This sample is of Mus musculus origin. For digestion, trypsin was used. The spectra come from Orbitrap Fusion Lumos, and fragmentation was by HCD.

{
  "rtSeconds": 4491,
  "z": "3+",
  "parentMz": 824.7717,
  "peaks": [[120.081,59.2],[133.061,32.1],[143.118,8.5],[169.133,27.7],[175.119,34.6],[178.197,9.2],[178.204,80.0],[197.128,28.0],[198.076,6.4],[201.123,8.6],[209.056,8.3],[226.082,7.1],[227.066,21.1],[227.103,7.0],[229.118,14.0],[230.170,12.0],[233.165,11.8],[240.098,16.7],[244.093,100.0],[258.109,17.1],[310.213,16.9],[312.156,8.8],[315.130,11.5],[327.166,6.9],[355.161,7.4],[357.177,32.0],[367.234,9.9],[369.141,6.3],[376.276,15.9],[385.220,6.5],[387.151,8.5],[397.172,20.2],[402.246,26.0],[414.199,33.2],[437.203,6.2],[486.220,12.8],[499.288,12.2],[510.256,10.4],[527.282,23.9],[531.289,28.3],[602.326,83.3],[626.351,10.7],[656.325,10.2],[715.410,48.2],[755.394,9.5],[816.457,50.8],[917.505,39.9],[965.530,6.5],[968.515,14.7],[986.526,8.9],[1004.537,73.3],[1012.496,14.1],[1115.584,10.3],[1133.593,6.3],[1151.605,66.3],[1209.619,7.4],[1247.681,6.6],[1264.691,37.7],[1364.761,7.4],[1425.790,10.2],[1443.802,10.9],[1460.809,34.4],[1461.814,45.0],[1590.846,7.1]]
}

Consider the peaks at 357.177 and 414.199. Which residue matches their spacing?
The spacing of 57.022 matches glycine (G), whose residue mass is 57.021.

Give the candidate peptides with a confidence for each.
1) DQIGIVEQEPVLFSTTIAENIR: 99%

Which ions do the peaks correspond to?
y1 +R 175.119, y3 +NI 402.246, y4 +E 531.289, y5 +A 602.326, y6 +I 715.410, y7 +T 816.457, y8 +T 917.505, y9 +S 1004.537, y10 +F 1151.605, y11 +L 1264.691, y13 +PV 1460.809, b2 +DQ 244.093, b3 +I 357.177, b4 +G 414.199, b5 +I 527.282, b6 +V 626.351, b7 +E 755.394, b9 +QE 1012.496, y3-NH3 385.220, y9-H2O 986.526, y10-H2O 1133.593, b2-H2O 226.082, b2-NH3 227.066, b4-NH3 397.172, b5-NH3 510.256, a5 499.288, PV-CO internal 169.133, PV internal 197.128, VE-CO internal 201.123, EP internal 227.103, VE internal 229.118, EQ-H2O internal 240.098, EQ internal 258.109, PVL internal 310.213, AEN internal 315.130, QEP internal 355.161, EQE-H2O internal 369.141, EQE internal 387.151, FSTT internal 437.203, VEQE internal 486.220, imm. F 120.081, y13 isotope 1461.814